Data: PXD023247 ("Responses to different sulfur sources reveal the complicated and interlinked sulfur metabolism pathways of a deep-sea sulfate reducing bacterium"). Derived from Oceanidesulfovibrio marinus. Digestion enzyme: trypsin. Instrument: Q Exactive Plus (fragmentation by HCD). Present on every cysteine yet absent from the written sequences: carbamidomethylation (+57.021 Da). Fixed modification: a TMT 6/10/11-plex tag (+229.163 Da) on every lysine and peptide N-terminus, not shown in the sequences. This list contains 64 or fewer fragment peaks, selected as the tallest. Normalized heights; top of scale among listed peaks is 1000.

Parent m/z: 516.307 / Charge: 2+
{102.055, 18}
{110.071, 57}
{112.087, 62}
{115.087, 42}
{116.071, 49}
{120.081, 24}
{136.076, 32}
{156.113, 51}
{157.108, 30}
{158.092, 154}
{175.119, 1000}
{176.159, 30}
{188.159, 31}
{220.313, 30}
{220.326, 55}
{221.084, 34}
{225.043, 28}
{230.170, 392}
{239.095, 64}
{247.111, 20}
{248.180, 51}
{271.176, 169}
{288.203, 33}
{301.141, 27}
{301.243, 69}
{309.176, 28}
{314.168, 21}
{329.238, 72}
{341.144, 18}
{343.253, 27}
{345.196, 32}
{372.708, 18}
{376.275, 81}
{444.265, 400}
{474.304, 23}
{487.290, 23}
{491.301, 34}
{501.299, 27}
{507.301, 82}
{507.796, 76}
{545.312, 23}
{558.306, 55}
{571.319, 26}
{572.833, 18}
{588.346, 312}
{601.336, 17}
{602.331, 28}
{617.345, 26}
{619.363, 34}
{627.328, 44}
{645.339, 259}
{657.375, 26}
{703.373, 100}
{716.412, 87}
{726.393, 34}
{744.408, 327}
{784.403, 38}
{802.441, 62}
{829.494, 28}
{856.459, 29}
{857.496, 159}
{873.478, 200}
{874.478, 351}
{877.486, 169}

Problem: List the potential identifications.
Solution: VDNSVLR (almost certain, 99%)

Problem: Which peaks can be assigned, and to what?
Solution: y1 (175.119), y2 (288.203), y4 (474.304), y5 (588.346), y6 (703.373), b1 (329.238), b2 (444.265), b3 (558.306), b4 (645.339), b5 (744.408), b6 (857.496), y1-H2O (157.108), y1-NH3 (158.092), y2-NH3 (271.176), y5-NH3 (571.319), b4-H2O (627.328), b5-H2O (726.393), a1 (301.243), a4 (617.345), a5 (716.412), a6 (829.494), precursor-H2O²⁺ (507.301), precursor-NH3²⁺ (507.796), imm(R-NH3) (112.087), whole tag (230.170)

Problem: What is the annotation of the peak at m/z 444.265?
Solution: m/z 444.265 represents b2, namely the first 2 residues (VD), charge 1+.

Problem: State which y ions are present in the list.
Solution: y1, y2, y4, y5 and y6.